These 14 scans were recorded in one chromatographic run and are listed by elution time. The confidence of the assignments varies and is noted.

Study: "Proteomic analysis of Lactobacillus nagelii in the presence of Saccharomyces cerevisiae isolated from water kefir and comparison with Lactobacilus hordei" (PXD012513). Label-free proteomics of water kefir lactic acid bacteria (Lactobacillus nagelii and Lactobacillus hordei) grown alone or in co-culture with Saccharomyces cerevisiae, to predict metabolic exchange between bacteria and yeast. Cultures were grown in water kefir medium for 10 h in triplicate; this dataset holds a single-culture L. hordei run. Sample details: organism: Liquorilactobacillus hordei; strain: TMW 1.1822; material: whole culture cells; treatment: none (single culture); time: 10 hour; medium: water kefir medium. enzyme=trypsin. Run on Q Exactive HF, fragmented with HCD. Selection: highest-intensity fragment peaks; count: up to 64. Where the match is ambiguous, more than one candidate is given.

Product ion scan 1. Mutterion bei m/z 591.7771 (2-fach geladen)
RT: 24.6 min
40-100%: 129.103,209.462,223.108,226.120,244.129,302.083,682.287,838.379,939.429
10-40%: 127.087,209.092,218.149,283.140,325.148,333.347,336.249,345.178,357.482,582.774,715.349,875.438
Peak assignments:
129.103,y1-H2O+
218.149,y2+
226.120,b2-H2O+
244.129,b2+
345.178,b3+
582.774,prec-H2O++
682.287,y6+
838.379,y8+
939.429,y9+
Candidate peptides:
- DKTGVGMM[+15.9949]EAK (confidence 50%)
- DKTGVGM[+15.9949]MEAK (confidence 40%)
Same sequence; the site is what is uncertain.
Protein match: Elongation factor Ts (tsf, A0A3Q8CM13) | Protein's organism: Liquorilactobacillus hordei

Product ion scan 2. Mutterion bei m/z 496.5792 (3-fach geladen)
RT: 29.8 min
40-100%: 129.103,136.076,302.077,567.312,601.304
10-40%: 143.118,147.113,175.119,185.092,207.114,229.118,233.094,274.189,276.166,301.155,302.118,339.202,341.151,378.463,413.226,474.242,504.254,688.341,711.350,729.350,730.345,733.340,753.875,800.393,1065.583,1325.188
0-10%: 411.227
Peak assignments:
175.119,y1+
301.155,y5++
474.242,b4+
504.254,y4+
601.304,y5+
688.341,y6+
711.350,b7-H2O+
729.350,b7+
800.393,b8+
Candidate peptides:
- KMVDPASASPNSQR (confidence 90%)
Modifications: none | Protein match: Peptide ABC transporter substrate-binding protein (BSQ49_10460, A0A3S6QWL0) | Protein's organism: Liquorilactobacillus hordei

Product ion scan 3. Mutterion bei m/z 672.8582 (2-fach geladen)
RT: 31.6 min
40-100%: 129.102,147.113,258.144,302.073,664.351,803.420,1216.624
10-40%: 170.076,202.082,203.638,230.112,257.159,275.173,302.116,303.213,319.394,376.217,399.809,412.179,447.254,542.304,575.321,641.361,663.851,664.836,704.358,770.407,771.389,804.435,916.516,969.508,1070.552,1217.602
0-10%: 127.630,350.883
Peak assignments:
129.102,y1-H2O+
147.113,y1+
230.112,int. TQ
257.159,y2-H2O+
258.144,y2-NH3+
275.173,y2+
376.217,y3+
412.179,b4-NH3+
447.254,y4+
575.321,y5+
641.361,b6+
663.851,prec-H2O++
664.351,prec-NH3++
704.358,y6+
770.407,b7+
803.420,y7+
916.516,y8+
969.508,b9+
1070.552,b10+
1216.624,y11+
Candidate peptides:
- KGNEIVEQATQK (confidence 99%)
Modifications: none | Protein match: Endonuclease MutS2 (mutS2, A0A3S6QP20) | Protein's organism: Liquorilactobacillus hordei

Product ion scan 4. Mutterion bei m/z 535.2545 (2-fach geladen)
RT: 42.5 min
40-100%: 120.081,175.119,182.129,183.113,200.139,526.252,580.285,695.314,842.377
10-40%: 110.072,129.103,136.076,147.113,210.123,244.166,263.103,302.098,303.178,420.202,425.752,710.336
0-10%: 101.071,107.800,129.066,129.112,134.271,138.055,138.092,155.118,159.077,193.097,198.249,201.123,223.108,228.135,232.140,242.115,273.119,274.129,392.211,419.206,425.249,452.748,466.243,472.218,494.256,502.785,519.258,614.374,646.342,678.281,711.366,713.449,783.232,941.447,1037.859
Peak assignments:
101.071,a1+
120.081,Imm-F
129.112,Imm-R
136.076,Imm-Y
175.119,y1+
200.139,a2+
210.123,b2-H2O+
228.135,b2+
263.103,int. FD
303.178,y2+
466.243,y3+
472.218,b4-H2O+
526.252,prec-H2O++
580.285,y4+
678.281,y5-NH3+
695.314,y5+
842.377,y6+
941.447,y7+
Candidate peptides:
- QVFDNYQR (confidence 99%)
Modifications: none | Protein match: Chromosome replication initiation protein (BSQ49_07905, A0A3S6QV89) | Protein's organism: Liquorilactobacillus hordei

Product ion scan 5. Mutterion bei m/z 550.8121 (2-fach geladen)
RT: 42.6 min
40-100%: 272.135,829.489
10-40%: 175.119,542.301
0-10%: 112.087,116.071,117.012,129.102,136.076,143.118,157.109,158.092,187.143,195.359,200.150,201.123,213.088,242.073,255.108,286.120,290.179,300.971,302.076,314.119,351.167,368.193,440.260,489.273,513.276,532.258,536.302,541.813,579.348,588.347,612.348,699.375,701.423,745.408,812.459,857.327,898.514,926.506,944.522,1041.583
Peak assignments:
112.087,Imm-R-NH3
157.109,y1-H2O+
158.092,y1-NH3+
175.119,y1+
255.108,b2-NH3+
272.135,b2+
368.193,b3-NH3+
541.813,prec-H2O++
542.301,prec-NH3++
699.375,y6-NH3+
812.459,b7+
829.489,y7+
898.514,a8+
926.506,b8+
944.522,y8+
Candidate peptides:
- RDLLDAKNR (confidence 99%)
Modifications: none | Protein match: Crp/Fnr family transcriptional regulator (BSQ49_11605, A0A3S6QX15) | Protein's organism: Liquorilactobacillus hordei

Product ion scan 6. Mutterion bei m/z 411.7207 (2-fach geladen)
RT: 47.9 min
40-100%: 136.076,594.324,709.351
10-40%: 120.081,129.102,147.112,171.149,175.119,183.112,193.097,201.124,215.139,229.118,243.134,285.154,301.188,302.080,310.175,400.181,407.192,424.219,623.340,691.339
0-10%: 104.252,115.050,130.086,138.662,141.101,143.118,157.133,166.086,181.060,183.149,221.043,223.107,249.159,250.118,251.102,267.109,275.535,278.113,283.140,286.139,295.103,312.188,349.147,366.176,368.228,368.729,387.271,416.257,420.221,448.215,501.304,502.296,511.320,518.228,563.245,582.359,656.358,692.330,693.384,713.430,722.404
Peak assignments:
129.102,y1-H2O+
130.086,y1-NH3+
136.076,Imm-Y
147.112,y1+
201.124,a2+
229.118,b2+
250.118,int. NY-CO
278.113,int. NY
285.154,int. GLN
286.139,b3+
310.175,y2+
400.181,int. DGLN
407.192,y3-NH3+
424.219,y3+
594.324,y5+
691.339,y6-H2O+
692.330,y6-NH3+
709.351,y6+
Candidate peptides:
- IDGLNYK (confidence 99%)
Modifications: none | Protein match: Fructose-1,6-bisphosphatase class 3 (fbp, A0A3Q8CA83) | Protein's organism: Liquorilactobacillus hordei

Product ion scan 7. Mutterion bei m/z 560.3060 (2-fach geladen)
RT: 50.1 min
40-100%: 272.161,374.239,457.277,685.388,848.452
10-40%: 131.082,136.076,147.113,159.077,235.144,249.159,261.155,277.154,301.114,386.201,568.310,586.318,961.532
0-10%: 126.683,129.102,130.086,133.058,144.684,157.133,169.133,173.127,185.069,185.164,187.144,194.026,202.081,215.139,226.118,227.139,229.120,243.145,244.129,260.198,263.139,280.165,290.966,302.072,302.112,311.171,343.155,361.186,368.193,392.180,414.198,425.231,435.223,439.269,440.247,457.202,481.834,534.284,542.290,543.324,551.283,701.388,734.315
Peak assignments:
129.102,y1-H2O+
130.086,y1-NH3+
131.082,a2+
136.076,Imm-Y
147.113,y1+
159.077,b2+
229.120,int. VE
235.144,int. YV-CO
243.145,y2-H2O+
244.129,y2-NH3+
249.159,int. IY-CO
261.155,y2+
263.139,int. YV
272.161,b3+
277.154,int. IY
311.171,int. PVN
392.180,int. YVE
435.223,b4+
439.269,y4-H2O+
440.247,y4-NH3+
457.277,y4+
568.310,y5-H2O+
586.318,y5+
685.388,y6+
848.452,y7+
961.532,y8+
Candidate peptides:
- SAIYVEPVNK (confidence 99%)
Modifications: none

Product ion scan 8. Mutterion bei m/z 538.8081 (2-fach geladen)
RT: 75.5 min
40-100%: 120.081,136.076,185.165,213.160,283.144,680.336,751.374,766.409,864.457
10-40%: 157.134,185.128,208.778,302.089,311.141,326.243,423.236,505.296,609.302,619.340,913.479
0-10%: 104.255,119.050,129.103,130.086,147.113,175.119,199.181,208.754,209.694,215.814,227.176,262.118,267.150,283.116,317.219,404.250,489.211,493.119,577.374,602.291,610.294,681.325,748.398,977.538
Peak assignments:
120.081,Imm-F
157.134,int. LA-CO
175.119,y1+
185.128,int. LA
185.165,a2+
199.181,int. LL-CO
213.160,b2+
227.176,int. LL
326.243,b3+
423.236,y3+
609.302,y5+
680.336,y6+
751.374,y7+
864.457,y8+
977.538,y9+
Candidate peptides:
- VLLAAADTFR (confidence 99%)
Modifications: none | Protein match: Signal recognition particle receptor FtsY (ftsY, A0A3Q8CXS4) | Protein's organism: Liquorilactobacillus hordei
Likely interfering peptide: YFFNTSGIK (2+), giving y1+ 147.113, b2+ 311.141, y3+ 317.219, y4+ 404.250, y5+ 505.296, y6+ 619.340, y7+ 766.409, y8+ 913.479

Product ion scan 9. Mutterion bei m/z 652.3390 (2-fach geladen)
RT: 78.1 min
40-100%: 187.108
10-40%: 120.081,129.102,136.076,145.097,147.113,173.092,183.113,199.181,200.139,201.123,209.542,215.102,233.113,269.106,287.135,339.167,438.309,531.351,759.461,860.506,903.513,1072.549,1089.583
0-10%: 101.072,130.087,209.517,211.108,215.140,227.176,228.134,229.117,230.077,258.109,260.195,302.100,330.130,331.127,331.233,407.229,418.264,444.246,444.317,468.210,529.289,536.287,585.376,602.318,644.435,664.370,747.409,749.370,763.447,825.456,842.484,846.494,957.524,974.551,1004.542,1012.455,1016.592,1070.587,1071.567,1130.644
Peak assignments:
129.102,y1-H2O+
130.087,y1-NH3+
147.113,y1+
183.113,int. LS-H2O
187.108,a2+
201.123,int. LS
215.102,b2+
229.117,int. DL
230.077,int. DN
260.195,y2+
330.130,b3+
331.127,int. DNT
331.233,y3+
444.317,y4+
531.351,y5+
536.287,y10-H2O++
644.435,y6+
759.461,y7+
860.506,y8+
957.524,y9-NH3+
974.551,y9+
1071.567,y10-H2O+
1072.549,y10-NH3+
1089.583,y10+
Candidate peptides:
- DVDNTDLSLALK (confidence 99%)
Modifications: none
Likely interfering peptide: TANIGDTIVATVK (2+), giving b2+ 173.092, b3+ 287.135, y4+ 418.264, y8+ 846.494, y9+ 903.513, y10+ 1016.592, y11+ 1130.644

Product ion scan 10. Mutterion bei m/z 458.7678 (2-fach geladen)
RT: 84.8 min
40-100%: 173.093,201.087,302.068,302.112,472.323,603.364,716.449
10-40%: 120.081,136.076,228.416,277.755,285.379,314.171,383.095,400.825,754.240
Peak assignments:
173.093,a2+
201.087,b2+
314.171,b3+
472.323,y4+
603.364,y5+
716.449,y6+
Candidate peptides:
- AELMALIR (confidence 90%)
Modifications: none

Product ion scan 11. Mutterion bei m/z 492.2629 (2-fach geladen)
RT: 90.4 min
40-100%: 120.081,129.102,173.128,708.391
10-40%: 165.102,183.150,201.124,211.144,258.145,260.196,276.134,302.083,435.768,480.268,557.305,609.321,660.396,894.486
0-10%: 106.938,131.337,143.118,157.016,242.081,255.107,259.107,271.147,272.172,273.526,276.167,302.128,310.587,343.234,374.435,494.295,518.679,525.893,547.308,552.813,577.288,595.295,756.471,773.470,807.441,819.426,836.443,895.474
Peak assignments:
120.081,Imm-F
259.107,b2-NH3+
260.196,y2+
276.134,b2+
494.295,y4+
609.321,y5+
708.391,y6+
819.426,y7-NH3+
836.443,y7+
Candidate peptides:
- FQVDSFKL (confidence 99%)
Modifications: none

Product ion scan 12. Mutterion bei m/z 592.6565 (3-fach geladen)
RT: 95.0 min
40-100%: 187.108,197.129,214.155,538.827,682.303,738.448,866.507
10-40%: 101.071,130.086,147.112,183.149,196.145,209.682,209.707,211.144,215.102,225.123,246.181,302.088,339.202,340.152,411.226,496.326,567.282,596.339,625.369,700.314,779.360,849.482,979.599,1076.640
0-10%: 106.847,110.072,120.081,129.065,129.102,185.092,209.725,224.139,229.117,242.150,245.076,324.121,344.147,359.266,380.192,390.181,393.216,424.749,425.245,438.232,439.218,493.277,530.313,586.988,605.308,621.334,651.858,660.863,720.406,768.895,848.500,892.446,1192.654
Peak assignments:
101.071,a1+
110.072,Imm-H
129.102,y1-H2O+
130.086,y1-NH3+
147.112,y1+
183.149,int. PL-CO
187.108,int. DV-CO
211.144,int. PL
214.155,a2+
215.102,int. DV
224.139,b2-H2O+
225.123,b2-NH3+
229.117,int. LD
242.150,b2+
245.076,int. ED
246.181,y2+
339.202,int. PLQ
340.152,b3-NH3+
344.147,int. DVE
359.266,y3+
380.192,int. IEH
424.749,y7-H2O++
425.245,y7-NH3++
438.232,b4-H2O+
439.218,b4-NH3+
493.277,int. IEHL
496.326,y4+
530.313,y9-NH3++
538.827,y9++
567.282,b5-H2O+
586.988,prec-NH3+++
596.339,y10++
625.369,y5+
651.858,y11-H2O++
660.863,y11++
682.303,b6-H2O+
700.314,b6+
738.448,y6+
779.360,b7-H2O+
848.500,y7-H2O+
849.482,y7-NH3+
866.507,y7+
892.446,b8-H2O+
979.599,y8+
1076.640,y9+
Candidate peptides:
- QLDVEDPLQIEHLVK (confidence 99%)
Modifications: none | Protein match: Short-chain dehydrogenase (BSQ49_07770, A0A3Q8CA16) | Protein's organism: Liquorilactobacillus hordei

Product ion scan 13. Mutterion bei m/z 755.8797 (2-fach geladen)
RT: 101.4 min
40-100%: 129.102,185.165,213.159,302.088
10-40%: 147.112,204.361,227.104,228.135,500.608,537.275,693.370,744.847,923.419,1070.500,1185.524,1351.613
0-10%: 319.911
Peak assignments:
185.165,a2+
213.159,b2+
228.135,int. VGA
537.275,y5+
693.370,y7+
923.419,y9+
1070.500,y10+
1185.524,y11+
Candidate peptides:
- VLLDFDDGVGAFSR (confidence 90%)
Modifications: none | Protein match: Core domain-containing protein (BSQ49_04720, A0A3Q8CK40) | Protein's organism: Liquorilactobacillus hordei

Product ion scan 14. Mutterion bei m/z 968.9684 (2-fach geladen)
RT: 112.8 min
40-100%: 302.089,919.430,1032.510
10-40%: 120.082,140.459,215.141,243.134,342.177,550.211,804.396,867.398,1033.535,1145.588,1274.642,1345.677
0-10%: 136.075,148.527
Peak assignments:
120.082,Imm-F
215.141,a2+
243.134,b2+
804.396,y7+
919.430,y8+
1032.510,y9+
1145.588,y10+
1274.642,y11+
1345.677,y12+
Candidate peptides:
- LESDFAELIDNC[+57.0215]LNGVK (confidence 90%)
Modifications: carbamidomethylation on C12 | Protein match: Phosphoribosylamine--glycine ligase (purD, A0A3Q8CCN7) | Protein's organism: Liquorilactobacillus hordei